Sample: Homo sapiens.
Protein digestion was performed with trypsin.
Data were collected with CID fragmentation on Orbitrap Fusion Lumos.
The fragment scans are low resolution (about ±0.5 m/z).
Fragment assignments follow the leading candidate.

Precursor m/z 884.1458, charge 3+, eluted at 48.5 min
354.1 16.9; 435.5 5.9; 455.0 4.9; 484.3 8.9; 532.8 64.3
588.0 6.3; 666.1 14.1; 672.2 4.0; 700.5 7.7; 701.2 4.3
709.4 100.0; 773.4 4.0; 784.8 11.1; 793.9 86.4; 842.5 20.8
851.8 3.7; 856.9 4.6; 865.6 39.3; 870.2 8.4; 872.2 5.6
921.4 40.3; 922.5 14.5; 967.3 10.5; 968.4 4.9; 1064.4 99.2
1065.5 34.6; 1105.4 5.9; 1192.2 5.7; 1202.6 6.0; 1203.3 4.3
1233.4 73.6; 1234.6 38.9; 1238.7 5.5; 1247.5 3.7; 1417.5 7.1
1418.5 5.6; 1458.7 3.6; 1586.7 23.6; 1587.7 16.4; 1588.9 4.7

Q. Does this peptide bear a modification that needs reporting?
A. Yes. Modification list: a TMT 6/10/11-plex tag on the N-terminus.

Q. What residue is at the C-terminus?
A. Arginine, written R.

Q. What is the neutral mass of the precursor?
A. Taking the proton mass 1.00728 off the m/z and then multiplying by 3 gives 2649.416 Da.

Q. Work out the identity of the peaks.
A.
709.4: y13^2
1064.4: y10
793.9: b12^2
1233.4: b9
532.8: y10^2
921.4: b6
865.6: y16^2
1234.6: b9 iso1
1065.5: y10 iso1
1586.7: b12
842.5: b13^2
1587.7: b12 iso1
922.5: b6 iso1
666.1: b10^2
784.8: b12-H2O^2
967.3: y9
484.3: y9^2
870.2: y8
1417.5: y13
1105.4: b8
435.5: y8^2
1418.5: y13 iso1
1238.7: b21^2
968.4: y9 iso1
455.0: b2
1203.3: b20^2
672.2: y6
1458.7: b11

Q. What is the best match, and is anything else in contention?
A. [TMT6plex]-PQPLQQPSQPQQPPPTQQAVAR (0.99)

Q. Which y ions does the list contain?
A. y6, y8, y9, y10, y13 and y16.

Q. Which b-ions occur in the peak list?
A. b2, b6, b8, b9, b10, b11, b12, b13, b20 and b21.